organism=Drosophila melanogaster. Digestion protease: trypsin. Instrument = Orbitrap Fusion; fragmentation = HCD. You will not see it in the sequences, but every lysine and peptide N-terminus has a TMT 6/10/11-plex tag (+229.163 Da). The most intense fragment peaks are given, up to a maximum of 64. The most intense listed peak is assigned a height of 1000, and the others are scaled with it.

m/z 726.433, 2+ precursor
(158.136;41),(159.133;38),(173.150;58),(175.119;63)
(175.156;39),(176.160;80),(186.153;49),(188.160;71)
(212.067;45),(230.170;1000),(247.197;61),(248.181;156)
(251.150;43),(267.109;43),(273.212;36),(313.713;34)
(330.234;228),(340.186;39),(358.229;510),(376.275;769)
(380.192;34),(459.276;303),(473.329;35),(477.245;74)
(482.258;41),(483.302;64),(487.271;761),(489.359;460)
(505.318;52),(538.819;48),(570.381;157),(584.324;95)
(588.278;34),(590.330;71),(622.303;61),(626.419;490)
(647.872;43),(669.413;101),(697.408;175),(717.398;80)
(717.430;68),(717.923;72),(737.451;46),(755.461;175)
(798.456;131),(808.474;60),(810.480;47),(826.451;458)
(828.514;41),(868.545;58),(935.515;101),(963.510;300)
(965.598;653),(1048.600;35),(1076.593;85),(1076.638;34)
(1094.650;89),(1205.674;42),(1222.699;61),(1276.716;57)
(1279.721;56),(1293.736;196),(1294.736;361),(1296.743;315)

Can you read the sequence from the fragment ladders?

Precursor (2+) at m/z 726.433: neutral mass 1450.851 Da.

y ions: C-terminus first, starting mass water plus a proton (19.018):
y1 376.275: +357.257 = K(+229.16)
y2 489.359: +113.084 = L/I
y3 626.419: +137.060 = H
y4 755.461: +129.042 = E
y5 868.545: +113.084 = L/I
y6 965.598: +97.053 = P
y7 1094.650: +129.052 = E
From the last y ion to the intact peptide (MH+): 357.21 = Q with the terminal +229.16

b series, N-terminal residue first, counted from a proton (1.007):
b1 358.229: +357.222 = Q with the terminal +229.16
b2 487.271: +129.042 = E
b3 584.324: +97.053 = P
b4 697.408: +113.084 = L/I
b5 826.451: +129.043 = E
b6 963.510: +137.059 = H
b7 1076.593: +113.083 = L/I
Difference between MH+ less water and the last b ion: 357.26 = K(+229.16)

With a calculated mass of 1450.855 Da, QEPLEHLK is the matched peptide. The mass differences alone cannot distinguish L from I.

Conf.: almost certain
Ion assignments: 230.170 (cleaved tag) | 251.150 (int(HL)) | 267.109 (int(EH)) | 330.234 (a1) | 340.186 (int(EPL)) | 358.229 (b1) | 376.275 (y1) | 380.192 (int(LEH)) | 459.276 (a2) | 477.245 (int(PLEH)) | 482.258 (b6^2+) | 483.302 (y6^2+) | 487.271 (b2) | 489.359 (y2) | 538.819 (y7-H2O^2+) | 584.324 (b3) | 590.330 (int(PLEHL)) | 626.419 (y3) | 669.413 (a4) | 697.408 (b4) | 717.430 (p-H2O^2+) | 717.923 (p-NH3^2+) | 737.451 (y4-H2O) | 755.461 (y4) | 798.456 (a5) | 826.451 (b5) | 868.545 (y5) | 935.515 (a6) | 963.510 (b6) | 965.598 (y6) | 1048.600 (a7) | 1076.593 (b7) | 1076.638 (y7-H2O) | 1094.650 (y7)